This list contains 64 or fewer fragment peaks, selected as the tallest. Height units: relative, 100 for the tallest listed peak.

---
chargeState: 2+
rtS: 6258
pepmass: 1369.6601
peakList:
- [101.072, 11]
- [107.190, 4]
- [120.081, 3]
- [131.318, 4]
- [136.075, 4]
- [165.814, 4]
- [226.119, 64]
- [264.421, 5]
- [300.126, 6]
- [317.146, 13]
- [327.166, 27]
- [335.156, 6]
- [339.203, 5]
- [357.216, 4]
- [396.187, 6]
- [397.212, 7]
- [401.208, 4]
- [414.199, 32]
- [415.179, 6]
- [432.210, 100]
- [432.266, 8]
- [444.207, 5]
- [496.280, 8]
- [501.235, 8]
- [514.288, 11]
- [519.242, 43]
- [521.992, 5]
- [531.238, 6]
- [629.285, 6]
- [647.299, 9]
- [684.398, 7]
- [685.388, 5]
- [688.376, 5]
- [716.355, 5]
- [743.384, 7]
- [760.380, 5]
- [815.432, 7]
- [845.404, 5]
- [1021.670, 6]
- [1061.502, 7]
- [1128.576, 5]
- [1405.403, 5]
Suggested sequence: VLDSVVAMFEEDASAIVDSLQSPQTS
Probability correct: 90%
Other contenders: none
Precursor mass error: +1.9 ppm; Explained intensity: 79%; Source protein: VHS domain-containing protein (AXG93_3005s1230, A0A176WLE0); Neutral mass: 2737.306 Da; Order taken from the database: V1-V5, V6-A7, F9-I16, V17-S19, Q24-S26
Matched peaks:
432.210: y4
226.119: internal-PQ
519.242: y5
414.199: y4-H2O
327.166: internal-PQT
317.146: y3-H2O
101.072: immonium Q
514.288: b5
647.299: y6
496.280: b5-H2O
501.235: y5-H2O
815.432: b8
684.398: b7
1061.502: y10
397.212: b4-H2O
629.285: y6-H2O
335.156: y3
415.179: y4-NH3
760.380: y7
444.207: internal-DSLQ
357.216: internal-SVVA
120.081: immonium F

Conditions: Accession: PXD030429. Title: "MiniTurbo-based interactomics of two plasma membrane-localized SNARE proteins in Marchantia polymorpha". The sample was taken from Marchantia polymorpha. Streptavidin or Myc-Trap pulldown, on-bead trypsin digestion, stage-tip desalting; nanoLC C18 (EASY-nLC) coupled to Q Exactive (Plus), DDA Top10/Top15 HCD. Proteins were proteolysed with trypsin. Instrument used: Q Exactive. Fragmentation used: HCD.